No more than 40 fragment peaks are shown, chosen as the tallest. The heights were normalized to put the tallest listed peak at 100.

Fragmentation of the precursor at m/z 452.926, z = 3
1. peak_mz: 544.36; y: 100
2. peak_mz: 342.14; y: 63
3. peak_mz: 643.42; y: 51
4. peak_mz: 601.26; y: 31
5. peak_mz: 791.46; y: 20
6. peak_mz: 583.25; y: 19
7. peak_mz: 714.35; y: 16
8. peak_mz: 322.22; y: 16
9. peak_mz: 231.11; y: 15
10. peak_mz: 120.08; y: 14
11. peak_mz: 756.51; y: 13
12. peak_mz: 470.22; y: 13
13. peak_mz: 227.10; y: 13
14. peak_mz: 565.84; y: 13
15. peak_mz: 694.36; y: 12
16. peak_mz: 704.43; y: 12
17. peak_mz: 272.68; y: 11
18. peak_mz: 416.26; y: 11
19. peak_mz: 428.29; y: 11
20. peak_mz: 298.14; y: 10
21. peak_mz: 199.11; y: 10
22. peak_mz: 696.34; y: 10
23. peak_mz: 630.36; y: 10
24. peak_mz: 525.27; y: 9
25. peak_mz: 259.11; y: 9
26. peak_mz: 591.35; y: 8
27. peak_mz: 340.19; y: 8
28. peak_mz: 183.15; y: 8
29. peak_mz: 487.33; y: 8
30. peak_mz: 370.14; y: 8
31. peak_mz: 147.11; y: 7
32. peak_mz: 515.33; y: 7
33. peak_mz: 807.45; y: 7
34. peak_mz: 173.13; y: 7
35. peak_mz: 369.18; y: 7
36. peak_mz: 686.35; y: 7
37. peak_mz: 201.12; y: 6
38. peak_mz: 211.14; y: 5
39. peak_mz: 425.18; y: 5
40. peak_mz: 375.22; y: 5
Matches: {"PEAATMLVGALRK": "99%"}
Modifications: none
Formula: C59H105N17O17S
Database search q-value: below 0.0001
Stretches of unproven order: A10-R12
Fragment assignments:
1. peak_mz: 544.36; y: 100; id: y5
2. peak_mz: 342.14; y: 63; id: none
3. peak_mz: 643.42; y: 51; id: y6
4. peak_mz: 601.26; y: 31; id: b6
5. peak_mz: 791.46; y: 20; id: none
6. peak_mz: 583.25; y: 19; id: b6-H2O
7. peak_mz: 714.35; y: 16; id: b7
8. peak_mz: 322.22; y: 16; id: y6²⁺
9. peak_mz: 231.11; y: 15; id: none
10. peak_mz: 120.08; y: 14; id: none
11. peak_mz: 756.51; y: 13; id: y7
12. peak_mz: 470.22; y: 13; id: b5
13. peak_mz: 227.10; y: 13; id: b2
14. peak_mz: 565.84; y: 13; id: y11²⁺
15. peak_mz: 694.36; y: 12; id: none
16. peak_mz: 704.43; y: 12; id: none
17. peak_mz: 272.68; y: 11; id: y5²⁺
18. peak_mz: 416.26; y: 11; id: none
19. peak_mz: 428.29; y: 11; id: none
20. peak_mz: 298.14; y: 10; id: b3
21. peak_mz: 199.11; y: 10; id: a2
22. peak_mz: 696.34; y: 10; id: b7-H2O
23. peak_mz: 630.36; y: 10; id: y12²⁺
24. peak_mz: 525.27; y: 9; id: none
25. peak_mz: 259.11; y: 9; id: none
26. peak_mz: 591.35; y: 8; id: none
27. peak_mz: 340.19; y: 8; id: none
28. peak_mz: 183.15; y: 8; id: none
29. peak_mz: 487.33; y: 8; id: y4
30. peak_mz: 370.14; y: 8; id: none
31. peak_mz: 147.11; y: 7; id: y1
32. peak_mz: 515.33; y: 7; id: none
33. peak_mz: 807.45; y: 7; id: none
34. peak_mz: 173.13; y: 7; id: none
35. peak_mz: 369.18; y: 7; id: b4
36. peak_mz: 686.35; y: 7; id: a7
37. peak_mz: 201.12; y: 6; id: none
38. peak_mz: 211.14; y: 5; id: none
39. peak_mz: 425.18; y: 5; id: none
40. peak_mz: 375.22; y: 5; id: none

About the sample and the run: Species listed for the study: Yarrowia lipolytica and Rhodotorula toruloides. The sample: strain: IFO0880; material: cells; method: label-free data-dependent acquisition, Orbitrap Fusion Lumos. The digesting enzyme was trypsin. The data were collected using HCD fragmentation.